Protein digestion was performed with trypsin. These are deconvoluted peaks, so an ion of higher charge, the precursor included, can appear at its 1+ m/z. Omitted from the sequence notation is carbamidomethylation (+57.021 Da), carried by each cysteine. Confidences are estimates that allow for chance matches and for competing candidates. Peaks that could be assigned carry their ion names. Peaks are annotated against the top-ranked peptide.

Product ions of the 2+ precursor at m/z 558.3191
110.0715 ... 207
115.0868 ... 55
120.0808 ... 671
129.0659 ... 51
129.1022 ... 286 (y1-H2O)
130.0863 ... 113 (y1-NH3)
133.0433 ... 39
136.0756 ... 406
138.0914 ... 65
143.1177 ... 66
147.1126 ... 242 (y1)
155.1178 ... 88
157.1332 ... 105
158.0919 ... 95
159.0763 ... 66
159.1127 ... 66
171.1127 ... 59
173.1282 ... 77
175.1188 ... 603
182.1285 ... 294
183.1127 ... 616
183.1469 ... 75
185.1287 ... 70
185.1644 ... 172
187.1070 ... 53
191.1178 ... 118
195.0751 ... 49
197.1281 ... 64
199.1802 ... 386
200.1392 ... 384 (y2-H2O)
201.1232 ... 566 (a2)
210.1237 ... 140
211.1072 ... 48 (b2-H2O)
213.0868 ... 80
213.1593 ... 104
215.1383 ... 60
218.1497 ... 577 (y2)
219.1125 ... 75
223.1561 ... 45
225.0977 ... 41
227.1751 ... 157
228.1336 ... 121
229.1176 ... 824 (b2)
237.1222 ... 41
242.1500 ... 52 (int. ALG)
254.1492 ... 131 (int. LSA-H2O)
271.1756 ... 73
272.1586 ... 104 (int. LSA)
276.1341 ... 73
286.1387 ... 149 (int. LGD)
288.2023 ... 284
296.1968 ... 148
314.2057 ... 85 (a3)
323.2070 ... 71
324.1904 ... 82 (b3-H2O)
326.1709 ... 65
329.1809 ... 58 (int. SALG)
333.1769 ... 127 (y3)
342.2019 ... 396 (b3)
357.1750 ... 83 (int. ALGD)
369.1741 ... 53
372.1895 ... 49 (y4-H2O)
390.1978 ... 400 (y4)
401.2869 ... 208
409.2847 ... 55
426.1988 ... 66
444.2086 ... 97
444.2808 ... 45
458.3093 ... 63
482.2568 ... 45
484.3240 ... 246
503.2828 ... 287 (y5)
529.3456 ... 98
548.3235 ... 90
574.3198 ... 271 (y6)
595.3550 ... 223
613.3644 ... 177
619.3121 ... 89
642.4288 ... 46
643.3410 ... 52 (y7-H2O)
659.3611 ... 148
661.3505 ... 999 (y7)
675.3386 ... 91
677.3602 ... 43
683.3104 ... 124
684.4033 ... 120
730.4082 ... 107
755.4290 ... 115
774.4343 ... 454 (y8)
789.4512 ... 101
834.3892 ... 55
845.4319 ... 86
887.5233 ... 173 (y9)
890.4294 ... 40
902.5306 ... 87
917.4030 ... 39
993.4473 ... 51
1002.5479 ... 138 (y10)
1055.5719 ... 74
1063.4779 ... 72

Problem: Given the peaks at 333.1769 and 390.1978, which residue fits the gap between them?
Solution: The gap is 57.0209, which matches glycine (G), residue mass 57.0215.

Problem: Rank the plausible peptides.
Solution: LDLLSALGDAK
Confidence: confident, 99%